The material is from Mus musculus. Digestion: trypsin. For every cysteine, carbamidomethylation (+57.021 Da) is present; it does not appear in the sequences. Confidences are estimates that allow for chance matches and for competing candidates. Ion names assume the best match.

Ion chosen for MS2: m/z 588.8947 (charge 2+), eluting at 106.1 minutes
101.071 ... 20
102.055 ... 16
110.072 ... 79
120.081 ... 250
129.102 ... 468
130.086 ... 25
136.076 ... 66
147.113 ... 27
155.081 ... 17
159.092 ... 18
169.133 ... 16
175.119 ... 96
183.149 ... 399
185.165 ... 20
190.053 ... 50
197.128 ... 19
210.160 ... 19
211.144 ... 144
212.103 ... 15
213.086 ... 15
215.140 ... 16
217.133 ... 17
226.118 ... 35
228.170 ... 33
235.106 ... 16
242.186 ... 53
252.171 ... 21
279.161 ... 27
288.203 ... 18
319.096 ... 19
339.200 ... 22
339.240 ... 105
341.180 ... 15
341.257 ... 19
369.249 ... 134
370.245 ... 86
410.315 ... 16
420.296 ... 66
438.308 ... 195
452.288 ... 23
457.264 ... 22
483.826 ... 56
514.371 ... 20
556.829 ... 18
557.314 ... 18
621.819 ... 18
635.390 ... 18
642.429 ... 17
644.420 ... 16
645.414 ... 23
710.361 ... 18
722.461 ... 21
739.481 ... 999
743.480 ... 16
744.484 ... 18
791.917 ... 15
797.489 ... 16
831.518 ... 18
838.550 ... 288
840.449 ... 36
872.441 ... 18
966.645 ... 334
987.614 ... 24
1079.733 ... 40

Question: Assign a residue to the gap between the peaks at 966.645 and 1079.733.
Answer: They sit 113.088 apart, and that matches leucine or isoleucine (L/I) (residue mass 113.084).

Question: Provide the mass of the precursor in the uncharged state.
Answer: Applying (m/z − 1.00728) × 2 yields 1175.775 Da.

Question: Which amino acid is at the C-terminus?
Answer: R, arginine.

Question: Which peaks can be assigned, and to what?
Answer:
y1	175.119
y2	288.203
y4	514.371
y5	642.429
y6	739.481
y6++	370.245
y7	838.550
y8	966.645
y8++	483.826
y9	1079.733
b2	211.144
b3	339.240
b4	438.308
y6-NH3	722.461
b4-H2O	420.296
b6-H2O	645.414
a2	183.149
a4	410.315
VP-CO internal	169.133
VP internal	197.128
PQ internal	226.118
KV internal	228.170
IK internal	242.186
PQL internal	339.200
IKV internal	341.257
PQLI internal	452.288
immonium Q	101.071

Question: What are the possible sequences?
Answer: PIKVPQLILR
Estimated confidence: secure, 99%